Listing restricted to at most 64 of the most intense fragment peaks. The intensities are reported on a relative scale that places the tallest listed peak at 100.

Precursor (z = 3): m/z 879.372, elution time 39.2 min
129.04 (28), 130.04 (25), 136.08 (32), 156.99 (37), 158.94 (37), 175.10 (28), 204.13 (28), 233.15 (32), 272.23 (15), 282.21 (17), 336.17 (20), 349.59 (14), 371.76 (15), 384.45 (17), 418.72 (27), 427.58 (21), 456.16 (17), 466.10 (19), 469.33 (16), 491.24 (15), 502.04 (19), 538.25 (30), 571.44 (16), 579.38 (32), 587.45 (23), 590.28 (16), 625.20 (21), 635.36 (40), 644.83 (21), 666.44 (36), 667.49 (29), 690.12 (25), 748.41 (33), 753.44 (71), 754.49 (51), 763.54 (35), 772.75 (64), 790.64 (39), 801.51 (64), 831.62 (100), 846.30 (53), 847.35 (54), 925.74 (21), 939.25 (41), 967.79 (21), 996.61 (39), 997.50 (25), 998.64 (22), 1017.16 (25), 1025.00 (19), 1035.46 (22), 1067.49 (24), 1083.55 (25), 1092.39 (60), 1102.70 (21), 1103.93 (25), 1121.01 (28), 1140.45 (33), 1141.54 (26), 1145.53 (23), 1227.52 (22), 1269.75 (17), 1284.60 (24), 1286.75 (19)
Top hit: HGSGSGQSSSYGPYGSGSGWSSSRGPY (99%)
Chemical formula: C111H154N34O42 | Theoretical neutral mass: 2635.0960 Da | Intensity explained: 36% | Cleavages seen: 13 of 26 | Protein match: Hornerin (HRNR, Q86YZ3) | Taxon: Homo sapiens | Precursor neutral mass: 2635.094 Da | Termini: one end was not made by the enzyme | Stretches of unproven order: H1-S3, G4-Y11, P13-Y14, S23-R24, G25-Y27
Explained peaks: 136.08 immonium Y, 158.94 immonium W, 282.21 b3, 336.17 y3, 579.38 y5, 666.44 y6, 753.44 y7, 772.75 y15++, 801.51 y16++, 939.25 y8, 996.61 y9, 997.50 y9 isotope, 1035.46 b11, 1083.55 y10, 1092.39 b12, 1140.45 y11, 1141.54 y11 isotope, 1227.52 y12, 1284.60 y13

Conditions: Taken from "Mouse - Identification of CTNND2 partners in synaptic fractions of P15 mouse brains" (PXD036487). The sample under study is from Mus musculus. Sample details: strain: Swiss; material: brain synaptic membrane fraction; time: postnatal day 15. Proteolysis was carried out with trypsin. Instrument: Orbitrap Fusion (fragmentation by HCD). MS2 resolution: low (0.5 m/z tolerance).